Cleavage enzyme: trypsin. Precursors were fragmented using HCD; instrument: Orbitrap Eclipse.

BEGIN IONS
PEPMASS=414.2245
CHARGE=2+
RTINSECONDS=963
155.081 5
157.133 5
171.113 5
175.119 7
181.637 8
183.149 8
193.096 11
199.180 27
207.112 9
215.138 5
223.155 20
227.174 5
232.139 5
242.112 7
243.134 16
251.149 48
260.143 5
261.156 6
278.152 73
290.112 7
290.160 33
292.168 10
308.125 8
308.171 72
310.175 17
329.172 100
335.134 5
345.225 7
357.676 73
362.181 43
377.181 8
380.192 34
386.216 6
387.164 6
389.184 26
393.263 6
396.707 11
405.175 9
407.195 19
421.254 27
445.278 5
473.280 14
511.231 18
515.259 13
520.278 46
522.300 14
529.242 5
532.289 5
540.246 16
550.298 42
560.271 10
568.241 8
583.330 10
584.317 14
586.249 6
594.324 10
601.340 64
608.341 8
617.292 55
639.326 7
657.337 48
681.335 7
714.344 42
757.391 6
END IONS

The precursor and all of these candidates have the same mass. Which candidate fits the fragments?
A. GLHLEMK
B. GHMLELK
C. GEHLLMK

A, that is, GLHLEMK. Matching b and y ions: 10 for A, 1 for B and 3 for C.

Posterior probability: 98%
Peak identities: 171.113: b2; 215.138: internal LE-CO; 223.155: internal LH-CO; 243.134: internal LE; 251.149: internal LH; 260.143: y2-H2O; 278.152: y2; 290.160: b3-H2O; 308.171: b3; 329.172: y5++; 362.181: internal HLE-H2O; 380.192: internal HLE; 389.184: y3-H2O; 393.263: a4; 407.195: y3; 421.254: b4; 511.231: internal HLEM; 520.278: y4; 522.300: a5; 532.289: b5-H2O; 550.298: b5; 639.326: y5-H2O; 657.337: y5; 681.335: b6